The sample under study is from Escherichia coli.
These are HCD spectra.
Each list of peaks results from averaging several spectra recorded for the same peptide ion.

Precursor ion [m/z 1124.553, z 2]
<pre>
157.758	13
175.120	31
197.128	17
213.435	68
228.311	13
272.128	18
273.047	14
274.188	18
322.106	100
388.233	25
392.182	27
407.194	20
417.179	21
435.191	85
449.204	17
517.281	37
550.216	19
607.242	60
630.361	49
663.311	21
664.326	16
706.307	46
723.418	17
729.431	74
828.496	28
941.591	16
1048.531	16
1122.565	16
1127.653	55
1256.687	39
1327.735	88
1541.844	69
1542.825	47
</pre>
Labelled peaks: [(175.120, "y1"), (274.188, "y2"), (388.233, "y3"), (517.281, "y4"), (630.361, "y5"), (729.431, "y6"), (828.496, "y7"), (941.591, "y8"), (1127.653, "y10"), (1256.687, "y11"), (1327.735, "y12"), (392.182, "b3"), (663.311, "b6"), (272.128, "DGV internal"), (449.204, "YLDG internal"), (664.326, "b6 isotope")]
Proposed peptides:
1. DYLDGVD[Carboxy]VAEGELVVLENVR [very strong]
Chemical formula: C97H154N24O37
Calculated mass: 2247.0907 Da
Share of listed intensity explained: 47%
Bond coverage: 13 of 19
Residues whose order the peaks leave open: D1-L3, D4-V6, D7-V8, G11-E12